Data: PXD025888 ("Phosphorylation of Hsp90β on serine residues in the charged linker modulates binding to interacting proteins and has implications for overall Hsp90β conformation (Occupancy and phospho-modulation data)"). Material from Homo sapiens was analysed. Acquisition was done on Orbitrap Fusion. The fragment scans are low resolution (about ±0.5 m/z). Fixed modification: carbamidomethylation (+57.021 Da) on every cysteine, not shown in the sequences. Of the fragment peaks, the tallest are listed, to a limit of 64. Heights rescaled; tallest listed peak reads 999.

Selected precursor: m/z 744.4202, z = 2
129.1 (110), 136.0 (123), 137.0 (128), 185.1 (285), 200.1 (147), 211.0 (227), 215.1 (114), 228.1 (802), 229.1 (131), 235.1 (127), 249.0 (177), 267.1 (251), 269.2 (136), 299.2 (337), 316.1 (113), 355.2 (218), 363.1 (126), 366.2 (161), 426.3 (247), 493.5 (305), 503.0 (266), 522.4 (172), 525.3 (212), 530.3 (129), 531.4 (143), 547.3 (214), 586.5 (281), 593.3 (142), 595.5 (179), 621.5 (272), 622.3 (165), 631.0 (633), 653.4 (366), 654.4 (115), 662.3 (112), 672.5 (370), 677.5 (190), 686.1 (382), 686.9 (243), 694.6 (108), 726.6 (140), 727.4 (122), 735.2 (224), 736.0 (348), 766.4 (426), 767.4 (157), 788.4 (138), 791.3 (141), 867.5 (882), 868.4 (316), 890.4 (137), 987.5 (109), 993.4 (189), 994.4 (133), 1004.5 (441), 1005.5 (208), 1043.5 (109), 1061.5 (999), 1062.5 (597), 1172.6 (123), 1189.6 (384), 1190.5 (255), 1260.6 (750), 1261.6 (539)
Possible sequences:
* VQAQGHTLQVAGLR[+10.0083] | firm, 99%
PTMs: a heavy SILAC label on R14
Molecular formula: C57[13C]6H108N18[15N]4O19
Monoisotopic mass: 1486.8244 Da
Intensity explained: 59%
Cleavages seen: 11 of 13
From protein: Aldehyde dehydrogenase family 16 member A1 (ALDH16A1, Q8IZ83)
Observed mass: 1486.826 Da
Fragment ions:
y_1 185.1
y_3 355.2
y_4 426.3
y_5 525.3
y_6 653.4
y_7 766.4
y_8 867.5
y_9 1004.5
y_9^2 503.0
y_10 1061.5
y_10^2 531.4
y_11 1189.6
y_11^2 595.5
y_12 1260.6
y_12^2 631.0
b_2 228.1
b_3 299.2
y_9-NH3 987.5
b_2-NH3 211.0
a_2 200.1
a_6 593.3
b_12-H2O or y_11-NH3 1172.6
precursor-H2O^2 735.2
y_6 iso1 654.4
y_7 iso1 767.4
y_8 iso1 868.4
y_9 iso1 1005.5
y_12 iso1 1261.6